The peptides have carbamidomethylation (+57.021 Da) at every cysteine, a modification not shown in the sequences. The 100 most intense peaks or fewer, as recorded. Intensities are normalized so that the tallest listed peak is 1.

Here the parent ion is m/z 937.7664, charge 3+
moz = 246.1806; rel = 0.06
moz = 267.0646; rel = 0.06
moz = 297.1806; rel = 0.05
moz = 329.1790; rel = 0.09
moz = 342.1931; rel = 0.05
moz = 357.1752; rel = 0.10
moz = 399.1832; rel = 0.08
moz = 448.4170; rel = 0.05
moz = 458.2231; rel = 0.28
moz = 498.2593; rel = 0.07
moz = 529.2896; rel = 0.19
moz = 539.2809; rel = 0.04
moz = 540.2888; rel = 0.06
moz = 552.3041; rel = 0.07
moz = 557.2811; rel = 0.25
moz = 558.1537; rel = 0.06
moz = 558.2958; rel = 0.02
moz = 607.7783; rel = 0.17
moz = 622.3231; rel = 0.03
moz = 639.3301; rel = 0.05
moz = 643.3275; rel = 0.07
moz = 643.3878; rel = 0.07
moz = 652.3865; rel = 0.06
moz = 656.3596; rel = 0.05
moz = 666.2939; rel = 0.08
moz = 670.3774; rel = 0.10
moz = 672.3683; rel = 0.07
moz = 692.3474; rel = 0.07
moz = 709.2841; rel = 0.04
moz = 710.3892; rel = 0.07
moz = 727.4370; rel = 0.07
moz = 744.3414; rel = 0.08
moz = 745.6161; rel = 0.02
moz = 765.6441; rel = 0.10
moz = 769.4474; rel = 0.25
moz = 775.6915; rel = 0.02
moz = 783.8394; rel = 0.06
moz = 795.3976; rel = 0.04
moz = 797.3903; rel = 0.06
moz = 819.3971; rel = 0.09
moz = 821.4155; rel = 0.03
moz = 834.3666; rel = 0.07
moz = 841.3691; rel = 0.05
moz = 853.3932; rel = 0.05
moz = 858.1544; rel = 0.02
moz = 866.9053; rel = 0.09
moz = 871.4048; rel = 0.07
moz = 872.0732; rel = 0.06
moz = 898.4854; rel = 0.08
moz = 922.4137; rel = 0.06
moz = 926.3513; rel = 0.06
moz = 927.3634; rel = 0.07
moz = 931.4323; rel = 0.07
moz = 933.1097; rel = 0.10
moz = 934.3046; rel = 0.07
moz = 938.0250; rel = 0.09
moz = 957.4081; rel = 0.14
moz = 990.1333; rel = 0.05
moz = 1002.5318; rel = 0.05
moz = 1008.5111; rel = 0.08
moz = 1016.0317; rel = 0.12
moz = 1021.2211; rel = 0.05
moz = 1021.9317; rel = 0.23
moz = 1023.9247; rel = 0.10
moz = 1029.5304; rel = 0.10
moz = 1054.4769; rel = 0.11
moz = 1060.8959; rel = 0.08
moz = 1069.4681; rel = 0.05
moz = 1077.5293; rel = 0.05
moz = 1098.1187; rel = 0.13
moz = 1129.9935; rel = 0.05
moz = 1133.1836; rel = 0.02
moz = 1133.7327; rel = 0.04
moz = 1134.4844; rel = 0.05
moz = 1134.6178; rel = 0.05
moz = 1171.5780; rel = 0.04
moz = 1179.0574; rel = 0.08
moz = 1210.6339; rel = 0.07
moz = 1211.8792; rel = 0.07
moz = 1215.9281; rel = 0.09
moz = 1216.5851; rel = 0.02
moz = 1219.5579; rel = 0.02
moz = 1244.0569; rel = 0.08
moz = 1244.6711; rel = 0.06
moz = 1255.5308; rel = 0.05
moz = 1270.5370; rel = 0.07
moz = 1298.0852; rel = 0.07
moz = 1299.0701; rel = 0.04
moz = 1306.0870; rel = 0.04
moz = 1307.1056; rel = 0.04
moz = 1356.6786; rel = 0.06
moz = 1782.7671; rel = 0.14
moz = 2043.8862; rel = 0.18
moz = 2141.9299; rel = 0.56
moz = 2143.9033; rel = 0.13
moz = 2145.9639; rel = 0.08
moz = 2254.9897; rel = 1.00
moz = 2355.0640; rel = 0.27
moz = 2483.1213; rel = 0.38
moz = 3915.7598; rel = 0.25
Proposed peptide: SIQEVLVEMTDGGVDYSFECIGNVK with a sodium ion in place of a proton (+21.982 Da) (unlocalised) (0.90)
From protein: Alcohol dehydrogenase class-3 (Adh5, P28474)
Position in protein: 249-273
Neutral mass: 2810.277 Da
Ions assigned: 246.18 [y2]; 819.40 [y7]; 1216.59 [y10]; 666.29 [y11++]; 744.34 [y13++]; 841.37 [y15++]; 1782.77 [y16]; 957.41 [y17++]; 1021.93 [y18++]; 2141.93 [y19]; 2254.99 [y20]; 2483.12 [y22]; 1306.09 [y23++]; 329.18 [b3]; 458.22 [b4]; 670.38 [b6]; 769.45 [b7]; 898.49 [b8]; 1029.53 [b9]; 539.28 [b5-H2O]; 357.18 [internal QEV]

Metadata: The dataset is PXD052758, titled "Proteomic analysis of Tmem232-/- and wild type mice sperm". The sample comes from Mus musculus. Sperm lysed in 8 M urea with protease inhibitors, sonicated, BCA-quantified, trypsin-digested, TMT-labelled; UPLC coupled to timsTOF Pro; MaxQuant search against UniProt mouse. Conditions of this sample: material: sperm from caudal epididymis; time: 8 weeks old; multiplexed genotypes: Tmem232 knockout and wild type. For digestion, trypsin was used. Note that the instrument was timsTOF Pro. Fragment peaks have been charge-reduced to 1+ wherever their charge could be determined.